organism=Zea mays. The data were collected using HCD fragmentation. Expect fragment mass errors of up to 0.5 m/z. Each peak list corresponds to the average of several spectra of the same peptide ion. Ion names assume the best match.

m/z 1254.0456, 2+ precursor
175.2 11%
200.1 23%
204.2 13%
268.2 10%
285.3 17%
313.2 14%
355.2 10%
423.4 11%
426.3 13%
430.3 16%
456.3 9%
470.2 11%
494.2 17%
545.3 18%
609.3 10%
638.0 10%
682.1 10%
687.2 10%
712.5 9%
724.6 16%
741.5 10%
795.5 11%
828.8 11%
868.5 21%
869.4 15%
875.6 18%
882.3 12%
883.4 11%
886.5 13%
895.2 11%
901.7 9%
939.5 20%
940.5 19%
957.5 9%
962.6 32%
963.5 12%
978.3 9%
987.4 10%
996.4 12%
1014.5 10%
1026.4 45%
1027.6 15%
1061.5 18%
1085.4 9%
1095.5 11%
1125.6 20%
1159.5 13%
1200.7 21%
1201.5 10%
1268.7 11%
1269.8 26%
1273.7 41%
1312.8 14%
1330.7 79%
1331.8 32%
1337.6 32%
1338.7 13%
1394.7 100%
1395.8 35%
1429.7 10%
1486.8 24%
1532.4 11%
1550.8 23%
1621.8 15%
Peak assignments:
* 175.2 = y1 +R
* 423.4 = y3 +TM[Oxidation]
* 494.2 = y4 +A
* 609.3 = y5 +D
* 795.5 = y7 +AD
* 882.3 = y8 +S
* 1026.4 = y10 +SG
* 1125.6 = y11 +V
* 1337.6 = y13 +PD
* 1394.7 = y14 +G
* 1550.8 = y16 +GV
* 1621.8 = y17 +A
* 200.1 = b3 +AGA
* 313.2 = b4 +L
* 426.3 = b5 +L
* 886.5 = b9
* 957.5 = b10 +A
* 1014.5 = b11 +G
* 868.5 = b9-H2O
* 996.4 = b11-H2O
* 1095.5 = b12-H2O
* 285.3 = a4
* 939.5 = y9 or b10-H2O
* 869.4 = b9-H2O M+1
* 1027.6 = y10 M+1
* 1338.7 = y13 M+1
* 1395.8 = y14 M+1
Best candidate: AGALLDDDDAGVGPDVSGSADDATM[Oxidation]R (firm)
Modified residues: oxidation on M25; Elemental formula: C99H159N29O45S; Calculated monoisotopic mass: 2506.0766 Da; Share of listed intensity explained: 47%; Bonds covered: 16 of 25; Residues whose order the peaks leave open: A1-A3, P14-D15, S17-G18, A20-D21, T24-M25